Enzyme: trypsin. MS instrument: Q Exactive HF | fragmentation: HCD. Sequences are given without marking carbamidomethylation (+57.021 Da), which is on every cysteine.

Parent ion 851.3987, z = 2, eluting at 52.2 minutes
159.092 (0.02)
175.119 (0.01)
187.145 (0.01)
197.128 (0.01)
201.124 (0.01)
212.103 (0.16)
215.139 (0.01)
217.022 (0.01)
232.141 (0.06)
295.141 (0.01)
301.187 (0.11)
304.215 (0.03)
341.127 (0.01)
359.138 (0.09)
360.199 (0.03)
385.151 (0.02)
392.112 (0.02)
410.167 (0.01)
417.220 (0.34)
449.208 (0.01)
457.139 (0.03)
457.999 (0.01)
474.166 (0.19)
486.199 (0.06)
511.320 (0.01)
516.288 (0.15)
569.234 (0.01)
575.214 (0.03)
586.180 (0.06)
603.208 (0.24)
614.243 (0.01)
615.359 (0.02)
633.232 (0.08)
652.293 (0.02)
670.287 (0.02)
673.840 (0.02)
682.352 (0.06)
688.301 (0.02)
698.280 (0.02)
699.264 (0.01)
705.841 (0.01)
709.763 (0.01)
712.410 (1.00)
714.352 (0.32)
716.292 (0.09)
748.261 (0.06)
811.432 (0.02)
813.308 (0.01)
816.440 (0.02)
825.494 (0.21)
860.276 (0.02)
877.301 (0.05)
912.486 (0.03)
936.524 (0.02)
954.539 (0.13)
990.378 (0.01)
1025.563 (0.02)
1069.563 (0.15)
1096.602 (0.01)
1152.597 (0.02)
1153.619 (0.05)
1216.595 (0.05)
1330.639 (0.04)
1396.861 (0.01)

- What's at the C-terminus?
  It is arginine (R).

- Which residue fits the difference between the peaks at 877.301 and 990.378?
  Subtraction gives 113.077, which matches the residue mass of leucine or isoleucine (L/I) (113.084).

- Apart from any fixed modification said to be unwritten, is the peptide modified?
  Yes. Modification(s): cyclisation to pyroglutamate on the N-terminus and oxidation on M5.

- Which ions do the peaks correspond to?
  175.119 y1; 232.141 y2; 360.199 y4; 417.220 y5; 516.288 y6; 615.359 y7; 712.410 y8; 825.494 y9; 954.539 y10; 1069.563 y11; 1216.595 y12; 1330.639 y13; 714.352 y14^2+; 486.199 b4; 633.232 b5; 748.261 b6; 877.301 b7; 990.378 b8; 936.524 y10-H2O; 1152.597 y12-CH4SO; 682.352 y14-CH4SO^2+; 705.841 y14-NH3^2+; 569.234 b5-CH4SO; 813.308 b7-CH4SO; 860.276 b7-NH3; 197.128 PV internal; 212.103 PN internal; 359.138 PNM[Oxidation] internal; 392.112 M[Oxidation]DE internal; 474.166 PNM[Oxidation]D internal; 603.208 PNM[Oxidation]DE internal; 716.292 PNM[Oxidation]DEL internal

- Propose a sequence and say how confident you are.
  * [Gln->pyro-Glu]-QYPNM[Oxidation]DELPVVGGAGR, probability 0.99
Probable second peptide in the scan: WDTFGALTGDQPLPGK/2 at m/z 851.93, with 301.187 y3; 511.320 y5; 811.432 y8; 1025.563 y10; 1096.602 y11; 1153.619 y12